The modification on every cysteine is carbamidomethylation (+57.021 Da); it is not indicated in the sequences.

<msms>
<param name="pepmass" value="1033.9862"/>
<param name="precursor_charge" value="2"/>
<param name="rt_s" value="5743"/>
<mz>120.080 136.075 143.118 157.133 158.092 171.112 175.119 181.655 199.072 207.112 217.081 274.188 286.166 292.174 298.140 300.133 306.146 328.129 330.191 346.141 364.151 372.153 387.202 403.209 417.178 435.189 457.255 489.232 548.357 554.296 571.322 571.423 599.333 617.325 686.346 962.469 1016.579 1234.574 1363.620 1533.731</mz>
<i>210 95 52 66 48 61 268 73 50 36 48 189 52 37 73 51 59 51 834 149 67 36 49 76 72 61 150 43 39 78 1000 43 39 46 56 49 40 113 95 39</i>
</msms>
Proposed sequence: ESFAVAVESNAFEDPAEVR - 99%
Modifications: none
Monoisotopic mass: 2065.9593 Da
Mass error: -0.7 ppm
Explained intensity: 60%
Bonds covered: 11 of 18
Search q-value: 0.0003
Neutral mass: 2065.958 Da
Ions assigned:
175.119	y1
274.188	y2
571.322	y5
686.346	y6
962.469	y8
1234.574	y11
1363.620	y12
1533.731	y14
217.081	b2
364.151	b3
435.189	b4
158.092	y1-NH3
554.296	y5-NH3
199.072	b2-H2O
346.141	b3-H2O
417.178	b4-H2O
143.118	internal AV-CO
171.112	internal AV
298.140	internal PAE
306.146	internal SFA
120.080	immonium F

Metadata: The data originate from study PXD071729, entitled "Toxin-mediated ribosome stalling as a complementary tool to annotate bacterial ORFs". This sample is of Mycobacterium tuberculosis H37Rv origin. Proteins were proteolysed with trypsin. Spectrometer: Orbitrap Eclipse.